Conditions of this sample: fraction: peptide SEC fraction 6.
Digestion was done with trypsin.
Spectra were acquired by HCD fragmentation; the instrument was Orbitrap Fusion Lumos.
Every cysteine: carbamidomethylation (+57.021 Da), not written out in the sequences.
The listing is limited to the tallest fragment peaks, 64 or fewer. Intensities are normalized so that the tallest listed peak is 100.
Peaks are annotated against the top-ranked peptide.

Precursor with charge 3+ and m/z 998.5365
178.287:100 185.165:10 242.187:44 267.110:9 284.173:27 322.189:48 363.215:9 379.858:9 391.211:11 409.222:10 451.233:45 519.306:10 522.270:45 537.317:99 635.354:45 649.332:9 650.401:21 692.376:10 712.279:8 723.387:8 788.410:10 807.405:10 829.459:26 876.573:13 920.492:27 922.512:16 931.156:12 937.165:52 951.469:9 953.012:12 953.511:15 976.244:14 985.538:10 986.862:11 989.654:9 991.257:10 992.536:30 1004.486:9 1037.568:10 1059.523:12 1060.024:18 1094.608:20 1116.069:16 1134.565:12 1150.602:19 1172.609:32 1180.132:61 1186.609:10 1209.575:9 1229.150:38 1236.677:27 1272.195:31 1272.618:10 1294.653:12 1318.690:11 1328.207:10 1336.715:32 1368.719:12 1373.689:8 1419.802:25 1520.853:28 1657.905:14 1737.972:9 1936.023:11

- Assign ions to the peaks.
  284.173: y2 +HK; 537.317: y5 +PGV; 650.401: y6 +I; 876.573: y8 +LI; 1419.802: y14; 1520.853: y15 +T; 1657.905: y16 +H; 829.459: y16(2+); 922.512: y18(2+) +SV; 1037.568: y20(2+) +MV; 1180.132: y23(2+) +GDI; 1236.677: y24(2+) +I; 1272.195: y25(2+) +A; 937.165: y27(3+) +HE; 322.189: b3 +ALH; 451.233: b4 +E; 522.270: b5 +A; 635.354: b6 +I; 692.376: b7 +G; 807.405: b8 +D; 920.492: b9 +I; 1150.602: b11 +MV; 1059.523: b21(2+); 1116.069: b22(2+) +L; 1172.609: b23(2+) +I; 1229.150: b24(2+) +I; 1328.207: y26-NH3(2+); 1318.690: b13-H2O; 992.536: precursor-H2O(3+); 267.110: internal HE; 391.211: internal PGVH; 1060.024: b21(2+) 13C

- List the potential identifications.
  ALHEAIGDIMVSVHTGNGSIDLIIPGVHK 99%